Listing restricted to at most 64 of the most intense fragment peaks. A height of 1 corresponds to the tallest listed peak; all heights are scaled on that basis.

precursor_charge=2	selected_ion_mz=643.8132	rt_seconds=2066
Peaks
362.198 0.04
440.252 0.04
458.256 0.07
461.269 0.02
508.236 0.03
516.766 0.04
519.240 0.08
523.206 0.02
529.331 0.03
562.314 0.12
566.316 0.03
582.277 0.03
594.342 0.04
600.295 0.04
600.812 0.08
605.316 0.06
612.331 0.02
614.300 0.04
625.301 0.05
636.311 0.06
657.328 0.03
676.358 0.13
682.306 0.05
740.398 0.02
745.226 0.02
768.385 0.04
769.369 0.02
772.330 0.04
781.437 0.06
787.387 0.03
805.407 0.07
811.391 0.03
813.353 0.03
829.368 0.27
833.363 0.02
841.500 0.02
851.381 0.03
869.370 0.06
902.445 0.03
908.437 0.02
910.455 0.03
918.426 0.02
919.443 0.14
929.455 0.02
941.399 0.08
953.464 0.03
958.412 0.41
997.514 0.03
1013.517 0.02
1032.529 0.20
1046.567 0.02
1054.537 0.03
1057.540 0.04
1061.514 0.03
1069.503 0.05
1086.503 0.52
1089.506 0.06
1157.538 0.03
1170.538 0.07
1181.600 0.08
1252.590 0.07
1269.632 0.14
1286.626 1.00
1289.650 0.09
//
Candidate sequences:
1. SLKEFYGEDAK (prob. 99%)
Modifications: none | Theoretical neutral mass: 1285.6190 Da | Precursor error: -5.6 ppm | Explained intensity: 55% | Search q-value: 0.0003 | Organism: Homo sapiens
Fragment ions:
440.252: b4-H2O
458.256: b4
519.240: y5
600.295: y10^2
605.316: b5
682.306: y6
740.398: a6
768.385: b6
829.368: y7
941.399: y8-NH3
958.412: y8
1069.503: b9
1086.503: y9
1181.600: y10-H2O
1286.626: precursor

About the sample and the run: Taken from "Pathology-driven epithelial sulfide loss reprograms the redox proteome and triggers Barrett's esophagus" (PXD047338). Sample species: Homo sapiens. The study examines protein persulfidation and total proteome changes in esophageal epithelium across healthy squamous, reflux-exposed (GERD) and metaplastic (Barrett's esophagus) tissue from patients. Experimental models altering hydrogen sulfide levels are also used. Biopsies lysed in HEN buffer with NBF-Cl; persulfidated proteins enriched (dimedone-based switch) or total proteome after methanol/chloroform precipitation; trypsin digestion, HLB desalting; nanoLC C18 gradient, timsTOF Pro 2 PASEF DDA; PEAKS Online. Sample conditions: material: esophageal biopsy. The sample was digested using trypsin. Measurements were performed with timsTOF Pro 2 as the instrument.